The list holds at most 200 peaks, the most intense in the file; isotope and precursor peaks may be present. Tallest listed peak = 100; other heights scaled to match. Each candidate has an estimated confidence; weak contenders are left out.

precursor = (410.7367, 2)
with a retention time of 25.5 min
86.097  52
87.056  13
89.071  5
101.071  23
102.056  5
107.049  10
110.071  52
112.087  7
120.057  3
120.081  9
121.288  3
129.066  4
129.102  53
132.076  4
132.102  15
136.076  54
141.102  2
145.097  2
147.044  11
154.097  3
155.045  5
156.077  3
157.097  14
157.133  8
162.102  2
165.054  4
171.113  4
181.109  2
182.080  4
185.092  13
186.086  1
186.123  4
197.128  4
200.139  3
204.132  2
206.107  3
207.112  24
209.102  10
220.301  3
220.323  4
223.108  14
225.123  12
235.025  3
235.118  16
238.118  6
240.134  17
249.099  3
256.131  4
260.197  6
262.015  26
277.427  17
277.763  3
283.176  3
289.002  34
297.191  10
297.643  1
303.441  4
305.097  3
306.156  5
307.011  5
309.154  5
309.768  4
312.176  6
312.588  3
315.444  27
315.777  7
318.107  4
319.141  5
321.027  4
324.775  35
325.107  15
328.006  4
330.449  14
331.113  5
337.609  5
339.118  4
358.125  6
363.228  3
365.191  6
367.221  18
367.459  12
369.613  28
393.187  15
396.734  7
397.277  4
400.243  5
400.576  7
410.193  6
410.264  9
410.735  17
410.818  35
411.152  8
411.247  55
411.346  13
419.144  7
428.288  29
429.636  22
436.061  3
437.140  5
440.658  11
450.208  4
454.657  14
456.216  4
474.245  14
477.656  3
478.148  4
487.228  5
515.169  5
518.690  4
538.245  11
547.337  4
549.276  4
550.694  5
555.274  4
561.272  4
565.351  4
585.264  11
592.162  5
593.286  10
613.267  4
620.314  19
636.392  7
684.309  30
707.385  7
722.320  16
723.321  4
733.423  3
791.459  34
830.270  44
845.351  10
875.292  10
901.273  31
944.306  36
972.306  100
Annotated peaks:
| m/z | ion |
|---|---|
| 132.102 | y1 +L |
| 260.197 | y2 +K |
| 428.288 | y4 +PA |
| 565.351 | y5 +H |
| 283.176 | y5^2 |
| 636.392 | y6 +A |
| 733.423 | y7 +P |
| 367.221 | y7^2 |
| 185.092 | b2 +SP |
| 256.131 | b3 +A |
| 393.187 | b4 +H |
| 561.272 | b6 +PA |
| 238.118 | b3-H2O |
| 157.097 | a2 |
| 365.191 | a4 |
| 410.735 | p^2 |
| 86.097 | immonium L/I |
| 110.071 | immonium H |
Plausible peptides:
  SPAHPAKL (99%)
Modified residues: none
Elemental formula: C37H61N11O10
Monoisotopic mass: 819.4603 Da
Mass error: -1.8 ppm
Explained intensity: 17%
Cleavages seen: 6 of 7
From protein: E1A-binding protein p400 (EP400, Q96L91)
Location: 1547-1554

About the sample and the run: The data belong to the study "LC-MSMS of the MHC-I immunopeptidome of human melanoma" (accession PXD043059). The sample under study is from Homo sapiens. Conditions of this sample: extract: MHC class I immunoprecipitated peptides. Sample preparation did not include digestion with a protease. MS instrument: orbitrap.